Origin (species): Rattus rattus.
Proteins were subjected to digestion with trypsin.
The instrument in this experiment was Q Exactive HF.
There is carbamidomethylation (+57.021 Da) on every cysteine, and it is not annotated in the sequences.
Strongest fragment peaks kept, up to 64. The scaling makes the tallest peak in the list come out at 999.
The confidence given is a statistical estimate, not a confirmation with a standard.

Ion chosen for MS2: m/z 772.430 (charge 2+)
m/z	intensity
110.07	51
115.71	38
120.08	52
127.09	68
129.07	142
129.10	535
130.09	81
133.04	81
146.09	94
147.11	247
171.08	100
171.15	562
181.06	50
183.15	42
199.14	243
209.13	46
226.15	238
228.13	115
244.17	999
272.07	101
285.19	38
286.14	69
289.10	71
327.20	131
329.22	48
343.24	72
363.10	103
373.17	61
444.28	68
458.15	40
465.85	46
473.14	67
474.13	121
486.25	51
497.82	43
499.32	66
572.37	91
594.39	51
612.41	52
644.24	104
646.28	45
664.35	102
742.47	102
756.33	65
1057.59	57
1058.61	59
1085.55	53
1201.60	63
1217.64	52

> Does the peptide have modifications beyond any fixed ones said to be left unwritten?
None to report.

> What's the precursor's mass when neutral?
Neutral mass: 1542.845 Da; formula: (m/z − 1.00728) × 2.

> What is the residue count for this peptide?
14 residues in total.

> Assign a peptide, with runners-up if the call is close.
VVQCSDLGLKTVPK
Conf.: 0.99

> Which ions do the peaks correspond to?
129.10: y1-H2O
130.09: y1-NH3
133.04: imm. C(cam)
147.11: y1
171.15: a2
199.14: b2
226.15: y2-H2O
228.13: internal-VQ
244.17: y2
286.14: internal-DLG
289.10: internal-QC
327.20: b3
329.22: internal-KTV
343.24: y3
363.10: internal-CSD
373.17: internal-SDLG
444.28: y4
572.37: y5
664.35: y12-H2O^2
742.47: y7
1201.60: b11
1217.64: y11

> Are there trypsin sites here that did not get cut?
1 missed: after K10.

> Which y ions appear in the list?
y1, y2, y3, y4, y5, y7 and y11.

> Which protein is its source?
Biglycan (Bgn, P47853, Rattus norvegicus), residues 74 to 87.